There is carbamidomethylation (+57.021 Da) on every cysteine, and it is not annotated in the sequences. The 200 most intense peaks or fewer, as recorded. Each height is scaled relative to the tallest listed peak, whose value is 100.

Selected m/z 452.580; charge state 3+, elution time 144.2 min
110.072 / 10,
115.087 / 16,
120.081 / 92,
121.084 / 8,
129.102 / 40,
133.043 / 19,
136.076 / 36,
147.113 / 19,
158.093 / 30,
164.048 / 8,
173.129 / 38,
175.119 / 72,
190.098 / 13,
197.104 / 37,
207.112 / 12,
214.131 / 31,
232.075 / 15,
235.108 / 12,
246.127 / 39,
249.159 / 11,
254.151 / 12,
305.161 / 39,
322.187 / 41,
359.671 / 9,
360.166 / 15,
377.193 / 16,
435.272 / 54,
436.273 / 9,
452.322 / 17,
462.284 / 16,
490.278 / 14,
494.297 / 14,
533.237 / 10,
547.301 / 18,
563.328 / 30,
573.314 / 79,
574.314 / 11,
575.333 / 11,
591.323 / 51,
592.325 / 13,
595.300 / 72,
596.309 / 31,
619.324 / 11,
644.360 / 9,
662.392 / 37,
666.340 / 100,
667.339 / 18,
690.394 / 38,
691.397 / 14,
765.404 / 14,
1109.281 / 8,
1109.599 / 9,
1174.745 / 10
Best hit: GRYLTVACIFR - very strong
Mods: only the fixed ones
Molecular formula: C61H98N18O15S
Theoretical neutral mass: 1354.7180 Da
Intensity explained: 70%
Species: Homo sapiens
Annotated peaks:
120.08 → imm F
121.08 → imm F iso1
133.04 → imm C(cam)
136.08 → imm Y
158.09 → y1-17
175.12 → y1
197.10 → b2-17
214.13 → b2
232.08 → int AC
305.16 → y2-17
322.19 → y2
360.17 → b3-17
377.19 → b3
435.27 → y3
436.27 → y3 iso1
462.28 → a4
490.28 → b4
563.33 → a5
573.31 → b5-18
574.31 → b5-18 iso1
591.32 → b5
592.33 → b5 iso1
595.30 → y4
666.34 → y5
667.34 → y5 iso1
690.39 → b6
691.40 → b6 iso1
765.40 → y6

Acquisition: The origin of the sample is Homo sapiens. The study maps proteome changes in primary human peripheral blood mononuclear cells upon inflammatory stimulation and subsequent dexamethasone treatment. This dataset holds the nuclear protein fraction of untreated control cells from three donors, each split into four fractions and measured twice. Sample details: material: peripheral blood mononuclear cells; treatment: untreated control; extract: nuclear proteins; method: Q Exactive LC-MS/MS. The protein sample was treated with trypsin for digestion. Acquired with HCD fragmentation.